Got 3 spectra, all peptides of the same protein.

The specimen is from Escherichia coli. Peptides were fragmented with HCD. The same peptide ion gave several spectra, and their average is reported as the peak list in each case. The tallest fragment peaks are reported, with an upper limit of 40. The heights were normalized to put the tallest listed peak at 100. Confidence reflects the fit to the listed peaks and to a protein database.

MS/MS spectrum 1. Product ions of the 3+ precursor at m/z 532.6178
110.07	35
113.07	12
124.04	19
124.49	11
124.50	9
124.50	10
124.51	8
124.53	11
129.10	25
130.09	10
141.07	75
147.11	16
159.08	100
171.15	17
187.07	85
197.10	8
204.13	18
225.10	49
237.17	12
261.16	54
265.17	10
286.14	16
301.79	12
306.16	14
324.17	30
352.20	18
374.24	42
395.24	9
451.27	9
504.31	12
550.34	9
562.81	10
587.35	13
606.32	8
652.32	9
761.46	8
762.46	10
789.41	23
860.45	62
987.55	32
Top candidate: GEVVSHI[Methyl]ASDNVLGGK (99%)
Peak identities: 147.11 -> y1; 204.13 -> y2; 261.16 -> y3; 374.24 -> y4; 587.35 -> y6; 789.41 -> y8; 860.45 -> y9; 987.55 -> y10; 562.81 -> y11²⁺; 606.32 -> y12²⁺; 187.07 -> b2; 286.14 -> b3; 129.10 -> y1-H2O; 130.09 -> y1-NH3; 159.08 -> a2; 197.10 -> internal-SH-CO; 225.10 -> internal-SH; 237.17 -> internal-HI[Methyl]-CO; 265.17 -> internal-HI[Methyl]; 306.16 -> internal-VSH-H2O; 324.17 -> internal-VSH; 352.20 -> internal-SHI[Methyl]; 451.27 -> internal-VSHI[Methyl]; 110.07 -> imm. H

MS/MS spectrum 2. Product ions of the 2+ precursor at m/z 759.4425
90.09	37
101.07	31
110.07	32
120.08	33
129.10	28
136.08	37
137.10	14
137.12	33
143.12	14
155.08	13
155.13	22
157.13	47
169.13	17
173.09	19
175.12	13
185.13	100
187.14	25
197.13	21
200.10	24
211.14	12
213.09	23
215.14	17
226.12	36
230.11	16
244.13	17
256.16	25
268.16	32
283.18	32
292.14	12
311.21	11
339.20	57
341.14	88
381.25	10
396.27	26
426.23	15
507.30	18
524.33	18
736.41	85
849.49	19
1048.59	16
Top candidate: LAATIAQLPDQIGAK[Label:13C(6)15N(2)] (99%)
Peak identities: 155.13 -> y1; 283.18 -> y3; 396.27 -> y4; 524.33 -> y5; 736.41 -> y7; 849.49 -> y8; 1048.59 -> y10; 185.13 -> b2; 256.16 -> b3; 137.12 -> y1-H2O; 507.30 -> y5-NH3; 339.20 -> b4-H2O; 157.13 -> a2; 155.08 -> internal-AT-H2O; 173.09 -> internal-AT; 187.14 -> internal-TI-CO; 197.13 -> internal-TI-H2O; 200.10 -> internal-AQ; 211.14 -> internal-LP; 213.09 -> internal-PD; 215.14 -> internal-TI; 226.12 -> internal-AAT-H2O; 244.13 -> internal-AAT; 341.14 -> internal-PDQ; 101.07 -> imm. Q

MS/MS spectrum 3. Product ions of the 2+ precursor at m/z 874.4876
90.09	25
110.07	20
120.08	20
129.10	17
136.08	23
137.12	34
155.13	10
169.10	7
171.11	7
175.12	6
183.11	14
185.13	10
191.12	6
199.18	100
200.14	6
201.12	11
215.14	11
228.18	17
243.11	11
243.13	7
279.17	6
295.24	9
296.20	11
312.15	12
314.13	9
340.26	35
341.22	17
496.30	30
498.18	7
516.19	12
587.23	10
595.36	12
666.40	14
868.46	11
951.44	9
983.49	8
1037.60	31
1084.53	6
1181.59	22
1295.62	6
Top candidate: ILLINPTDSDAVGNAVK[Label:13C(6)15N(2)] (99%)
Peak identities: 155.13 -> y1; 496.30 -> y5; 595.36 -> y6; 666.40 -> y7; 868.46 -> y9; 983.49 -> y10; 1084.53 -> y11; 1181.59 -> y12; 1295.62 -> y13; 340.26 -> b3; 137.12 -> y1-H2O; 199.18 -> a2; 243.11 -> internal-GNA; 314.13 -> internal-PTD; 341.22 -> internal-LIN; 516.19 -> internal-PTDSD; 587.23 -> internal-PTDSDA

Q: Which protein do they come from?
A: Ribose import binding protein RbsB (rbsB, P02925).

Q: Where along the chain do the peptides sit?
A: ILLINPTDSDAVGNAVK (85-101), GEVVSHIASDNVLGGK (120-135), LAATIAQLPDQIGAK (254-268).

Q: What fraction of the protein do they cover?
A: Covered residues: 48/296 (16%).